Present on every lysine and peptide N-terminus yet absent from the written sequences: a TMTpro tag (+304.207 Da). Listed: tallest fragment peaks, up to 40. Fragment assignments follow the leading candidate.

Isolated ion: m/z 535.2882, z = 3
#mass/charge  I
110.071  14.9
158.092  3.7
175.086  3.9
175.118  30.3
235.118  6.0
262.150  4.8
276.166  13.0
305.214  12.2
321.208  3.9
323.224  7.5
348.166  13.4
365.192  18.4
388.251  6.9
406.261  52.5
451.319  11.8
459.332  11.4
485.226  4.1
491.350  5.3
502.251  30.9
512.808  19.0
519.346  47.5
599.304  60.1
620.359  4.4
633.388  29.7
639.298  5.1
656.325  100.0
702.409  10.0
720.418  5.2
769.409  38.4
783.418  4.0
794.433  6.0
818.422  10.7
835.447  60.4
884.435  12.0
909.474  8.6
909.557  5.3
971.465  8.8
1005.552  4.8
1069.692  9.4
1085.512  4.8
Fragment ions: 175.118 (y1); 365.192 (y2); 502.251 (y3); 599.304 (y4); 656.325 (y5); 769.409 (y6); 884.435 (y7); 971.465 (y8); 1085.512 (y9); 406.261 (b1); 519.346 (b2); 633.388 (b3); 720.418 (b4); 835.447 (b5); 1005.552 (b7); 158.092 (y1-NH3); 348.166 (y2-NH3); 485.226 (y3-NH3); 639.298 (y5-NH3); 702.409 (b4-H2O); 818.422 (b5-NH3); 491.350 (a2); 235.118 (PH internal); 110.071 (immonium H); 305.214 (tag ion)
First choice: TLNSDLGPHW(+3.99)R (prob. 0.90)
Elemental formula: C64[13C]7H111N19[15N]2O21
Calculated mass: 1602.8439 Da
Explained intensity: 83%
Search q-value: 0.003
Protein's organism: Mus musculus
Residues the ladder does not order: none

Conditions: Taxonomy: Mus musculus. Conditions of this sample: strain: C57BL/6J; genotype: wild type; mixed in run: ages 6, 15, 24 and 30 months. Digest: trypsin. The spectra were recorded on Orbitrap Fusion Lumos.